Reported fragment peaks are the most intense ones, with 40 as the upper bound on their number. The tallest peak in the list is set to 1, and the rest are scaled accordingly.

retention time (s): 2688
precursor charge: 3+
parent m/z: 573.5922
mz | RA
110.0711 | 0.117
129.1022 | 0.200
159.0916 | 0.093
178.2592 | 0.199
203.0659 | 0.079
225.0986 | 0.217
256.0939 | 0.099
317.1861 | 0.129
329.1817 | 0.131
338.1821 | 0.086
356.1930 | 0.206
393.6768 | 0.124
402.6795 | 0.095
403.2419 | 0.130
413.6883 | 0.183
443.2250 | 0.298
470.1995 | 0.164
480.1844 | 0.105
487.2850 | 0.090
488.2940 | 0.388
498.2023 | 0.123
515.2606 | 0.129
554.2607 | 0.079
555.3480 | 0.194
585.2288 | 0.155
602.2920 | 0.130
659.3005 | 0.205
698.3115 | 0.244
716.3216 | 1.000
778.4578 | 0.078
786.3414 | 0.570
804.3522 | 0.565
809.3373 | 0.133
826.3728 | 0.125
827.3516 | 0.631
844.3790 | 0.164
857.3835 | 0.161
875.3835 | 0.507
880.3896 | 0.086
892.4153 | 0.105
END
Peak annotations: {"356.1930": "y3", "443.2250": "y4", "659.3005": "y6", "716.3216": "y7", "844.3790": "y8", "329.1817": "b3", "515.2606": "b4", "602.2920": "b5", "804.3522": "b7", "402.6795": "b7 2+", "875.3835": "b8", "338.1821": "y3-H2O", "554.2607": "y5-H2O", "698.3115": "y7-H2O", "826.3728": "y8-H2O", "827.3516": "y8-NH3", "413.6883": "y8-H2O 2+", "786.3414": "b7-H2O", "393.6768": "b7-H2O 2+", "857.3835": "b8-H2O", "203.0659": "internal SD", "225.0986": "internal SH", "110.0711": "H immonium", "159.0916": "W immonium"}
Sequence: KAEWSDSAQGSESHSL
Confidence: secure
Modified residues: none | Elemental formula: C71H107N21O29 | Theoretical neutral mass: 1717.7544 Da | Mass error: +0.2 ppm | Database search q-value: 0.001 | From protein: HLA class I histocompatibility antigen, alpha chain E (HLA-E, P13747) | Location: 343-358 | Protein's organism: Homo sapiens | Observed mass: 1717.755 Da

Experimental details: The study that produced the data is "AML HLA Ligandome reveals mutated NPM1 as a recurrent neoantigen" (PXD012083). The sample analysed here came from Homo sapiens. Sample details: clinical group: acute myeloid leukemia; extract: HLA-bound peptides (immunoprecipitation). Protease treatment was omitted before the peptides were measured. Method used for fragmentation: HCD.